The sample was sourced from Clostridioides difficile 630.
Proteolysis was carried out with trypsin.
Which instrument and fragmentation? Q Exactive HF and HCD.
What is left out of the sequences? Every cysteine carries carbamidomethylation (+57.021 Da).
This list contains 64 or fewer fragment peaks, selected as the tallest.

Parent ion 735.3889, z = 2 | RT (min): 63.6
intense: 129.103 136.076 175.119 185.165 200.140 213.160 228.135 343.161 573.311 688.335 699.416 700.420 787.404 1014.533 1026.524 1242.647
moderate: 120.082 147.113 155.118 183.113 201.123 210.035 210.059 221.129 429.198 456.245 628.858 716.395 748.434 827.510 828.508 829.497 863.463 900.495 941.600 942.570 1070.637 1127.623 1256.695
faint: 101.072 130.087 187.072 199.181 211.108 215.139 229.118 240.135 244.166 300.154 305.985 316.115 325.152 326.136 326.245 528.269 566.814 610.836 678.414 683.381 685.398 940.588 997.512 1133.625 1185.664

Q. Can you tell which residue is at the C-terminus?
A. Arginine [R].

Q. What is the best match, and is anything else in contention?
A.
1. NIDINLVDAQQAR | 0.99

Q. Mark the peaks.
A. 101.072 = Imm-Q, 175.119 = y1, 185.165 = int LV-28, 187.072 = int DA, 200.140 = a2, 201.123 = int ID-28, 211.108 = b2-17, 213.160 = int LV, 228.135 = b2, 229.118 = int ID, 325.152 = b3-18, 326.136 = b3-17, 343.161 = b3, 456.245 = b4, 573.311 = y5, 683.381 = b6, 688.335 = y6, 787.404 = y7, 900.495 = y8, 997.512 = y9-17, 1014.533 = y9, 1127.623 = y10, 1242.647 = y11